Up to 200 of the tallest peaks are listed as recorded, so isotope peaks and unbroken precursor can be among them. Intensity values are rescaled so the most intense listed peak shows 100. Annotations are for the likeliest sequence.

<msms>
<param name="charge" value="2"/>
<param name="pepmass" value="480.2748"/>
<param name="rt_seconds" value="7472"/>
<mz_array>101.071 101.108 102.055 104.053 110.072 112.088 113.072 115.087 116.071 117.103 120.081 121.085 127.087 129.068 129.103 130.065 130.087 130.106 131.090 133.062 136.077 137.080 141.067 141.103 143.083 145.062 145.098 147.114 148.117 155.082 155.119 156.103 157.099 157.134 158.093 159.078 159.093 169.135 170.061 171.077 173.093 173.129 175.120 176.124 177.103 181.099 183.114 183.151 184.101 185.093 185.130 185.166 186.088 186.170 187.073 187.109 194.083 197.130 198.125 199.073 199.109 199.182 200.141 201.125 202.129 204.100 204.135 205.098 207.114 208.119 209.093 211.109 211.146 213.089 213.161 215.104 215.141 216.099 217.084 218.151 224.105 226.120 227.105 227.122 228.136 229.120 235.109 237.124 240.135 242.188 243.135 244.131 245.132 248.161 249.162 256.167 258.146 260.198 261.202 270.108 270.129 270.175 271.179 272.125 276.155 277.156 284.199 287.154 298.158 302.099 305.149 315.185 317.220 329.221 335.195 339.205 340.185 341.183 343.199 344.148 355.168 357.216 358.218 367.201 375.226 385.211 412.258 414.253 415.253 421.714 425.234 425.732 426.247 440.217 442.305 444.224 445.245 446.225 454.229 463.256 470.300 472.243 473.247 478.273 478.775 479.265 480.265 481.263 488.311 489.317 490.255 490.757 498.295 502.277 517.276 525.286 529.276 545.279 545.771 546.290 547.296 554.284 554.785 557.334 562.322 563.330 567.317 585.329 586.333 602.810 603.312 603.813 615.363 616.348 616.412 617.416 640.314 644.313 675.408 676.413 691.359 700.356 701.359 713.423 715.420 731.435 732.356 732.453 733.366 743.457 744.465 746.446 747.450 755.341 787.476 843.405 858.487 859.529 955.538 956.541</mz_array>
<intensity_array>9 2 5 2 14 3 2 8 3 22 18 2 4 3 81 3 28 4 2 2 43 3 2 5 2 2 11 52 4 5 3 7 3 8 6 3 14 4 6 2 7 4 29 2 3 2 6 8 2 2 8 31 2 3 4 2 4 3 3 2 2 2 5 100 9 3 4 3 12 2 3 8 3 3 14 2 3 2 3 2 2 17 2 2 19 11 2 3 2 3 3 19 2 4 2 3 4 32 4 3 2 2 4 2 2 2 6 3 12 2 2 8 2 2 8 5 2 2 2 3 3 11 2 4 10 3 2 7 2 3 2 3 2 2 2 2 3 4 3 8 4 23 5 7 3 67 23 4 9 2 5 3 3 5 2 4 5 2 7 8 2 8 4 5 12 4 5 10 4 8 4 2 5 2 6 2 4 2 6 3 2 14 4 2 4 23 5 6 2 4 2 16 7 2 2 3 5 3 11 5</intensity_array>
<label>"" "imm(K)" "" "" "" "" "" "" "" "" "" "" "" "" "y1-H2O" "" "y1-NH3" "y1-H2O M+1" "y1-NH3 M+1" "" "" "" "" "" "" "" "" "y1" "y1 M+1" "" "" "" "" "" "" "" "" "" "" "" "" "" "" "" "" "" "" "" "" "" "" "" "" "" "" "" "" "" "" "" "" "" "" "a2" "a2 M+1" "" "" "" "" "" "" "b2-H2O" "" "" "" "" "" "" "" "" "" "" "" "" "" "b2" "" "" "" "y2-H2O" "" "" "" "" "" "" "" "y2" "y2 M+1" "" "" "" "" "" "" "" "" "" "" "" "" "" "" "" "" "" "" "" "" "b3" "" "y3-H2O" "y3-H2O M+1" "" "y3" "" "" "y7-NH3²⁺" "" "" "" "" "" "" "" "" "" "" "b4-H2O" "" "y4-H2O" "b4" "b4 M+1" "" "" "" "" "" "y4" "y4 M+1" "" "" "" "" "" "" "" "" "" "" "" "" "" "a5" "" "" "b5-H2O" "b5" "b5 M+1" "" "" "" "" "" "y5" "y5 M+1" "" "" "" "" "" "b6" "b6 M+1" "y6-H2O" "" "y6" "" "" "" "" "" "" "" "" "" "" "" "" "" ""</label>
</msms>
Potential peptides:
1. DIDKLDIK [99%]
Chemical formula: C42H74N10O15
Cleavages seen: 6 of 7
Precursor neutral mass: 958.535 Da
Order not fixed by the main ion series: D1-I2

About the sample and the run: Fecal samples from existing datasets; LC-MS/MS data-dependent label-free acquisition on Orbitrap instruments, no subcellular or offline peptide fractionation; preparation per original studies. Recorded for this sample: organism: human gut metagenome; material: feces; clinical group: healthy. Enzymatic digestion was performed using trypsin. MS/MS on orbitrap, fragmentation by HCD.